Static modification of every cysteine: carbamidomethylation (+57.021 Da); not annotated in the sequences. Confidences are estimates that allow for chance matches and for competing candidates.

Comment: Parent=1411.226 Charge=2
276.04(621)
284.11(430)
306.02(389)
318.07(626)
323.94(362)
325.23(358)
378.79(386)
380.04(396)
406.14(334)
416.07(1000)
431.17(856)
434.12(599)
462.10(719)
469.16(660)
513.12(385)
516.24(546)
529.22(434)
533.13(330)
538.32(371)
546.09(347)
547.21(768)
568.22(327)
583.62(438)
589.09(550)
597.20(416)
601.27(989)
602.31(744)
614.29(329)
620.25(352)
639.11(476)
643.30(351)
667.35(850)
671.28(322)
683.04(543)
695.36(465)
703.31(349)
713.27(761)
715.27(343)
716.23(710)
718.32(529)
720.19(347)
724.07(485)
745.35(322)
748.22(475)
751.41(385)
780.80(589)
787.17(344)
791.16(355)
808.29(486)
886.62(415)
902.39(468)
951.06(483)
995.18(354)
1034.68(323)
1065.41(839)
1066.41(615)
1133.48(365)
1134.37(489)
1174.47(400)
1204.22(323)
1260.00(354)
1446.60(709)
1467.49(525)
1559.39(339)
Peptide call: VVVTGM(+15.99)GAITPIGNTLSEYWDGLLNGK (high, 90%)
Mods: oxidation on M6
Matched intensity: 19%
Bond coverage: 6 of 26
Protein: 3-oxoacyl-[acyl-carrier-protein] synthase 2 (Tery_0451, Q119B4)
Position in protein: 9-35
Protein's organism: Trichodesmium erythraeum
Neutral mass: 2820.437 Da
Order taken from the database: V1-E18, G22-L23, N25-K27
Ion assignments:
318.07  y3
431.17  y4
601.27  y6
713.27  b8-H2O
716.23  y7
902.39  y8
1065.41  y9
1066.41  y9 M+1

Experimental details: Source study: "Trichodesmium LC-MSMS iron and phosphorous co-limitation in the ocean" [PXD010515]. Species sampled: Trichodesmium erythraeum IMS101. Sample details: strain: IMS101. Enzyme used for proteolysis: trypsin. Spectra were acquired on Orbitrap Fusion. Fragments were measured at unit resolution, so match them within 0.5 m/z.